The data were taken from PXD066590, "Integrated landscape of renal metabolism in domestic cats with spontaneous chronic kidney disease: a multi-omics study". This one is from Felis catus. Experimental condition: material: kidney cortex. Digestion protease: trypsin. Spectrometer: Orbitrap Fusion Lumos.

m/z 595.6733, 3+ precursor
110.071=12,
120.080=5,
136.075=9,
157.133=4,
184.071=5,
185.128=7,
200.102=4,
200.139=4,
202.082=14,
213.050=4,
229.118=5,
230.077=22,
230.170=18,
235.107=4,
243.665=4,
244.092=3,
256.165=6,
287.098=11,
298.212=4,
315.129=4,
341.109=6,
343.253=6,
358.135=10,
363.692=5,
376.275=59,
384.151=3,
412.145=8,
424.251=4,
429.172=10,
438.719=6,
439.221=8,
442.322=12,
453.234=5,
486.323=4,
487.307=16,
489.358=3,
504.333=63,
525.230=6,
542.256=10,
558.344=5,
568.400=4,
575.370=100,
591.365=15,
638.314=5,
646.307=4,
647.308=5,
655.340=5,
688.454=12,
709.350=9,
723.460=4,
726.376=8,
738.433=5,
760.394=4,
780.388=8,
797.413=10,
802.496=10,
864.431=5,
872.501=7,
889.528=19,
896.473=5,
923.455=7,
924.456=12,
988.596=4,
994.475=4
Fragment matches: 376.28: y1, 504.33: y2, 575.37: y3, 688.45: y4, 802.50: y5, 889.53: y6, 988.60: y7, 230.08: b2, 287.10: b3, 358.14: b4, 429.17: b5, 542.26: b6, 655.34: b7, 726.38: b8, 797.41: b9, 896.47: b10, 486.32: y2-H2O, 487.31: y2-NH3, 558.34: y3-NH3, 872.50: y6-NH3, 213.05: b2-NH3, 341.11: b4-NH3, 412.15: b5-NH3, 525.23: b6-NH3, 638.31: b7-NH3, 709.35: b8-NH3, 780.39: b9-NH3, 202.08: a2, 157.13: internal AI-CO, 185.13: internal AI, 200.10: internal AQ, 244.09: internal DGA, 256.17: internal AAI, 298.21: internal AIL, 315.13: internal DGAA, 230.17: intact tag
Suggested sequence: NDGAAILAAVSNIAQK(tmt)
Certainty: 99%
Modifications: a TMT 6/10/11-plex tag on K16 | Molecular formula: C74[13C]4H134N21[15N]O25 | Theoretical neutral mass: 1783.9995 Da | Bond coverage: 14 of 15 | Order taken from the database: N1-D2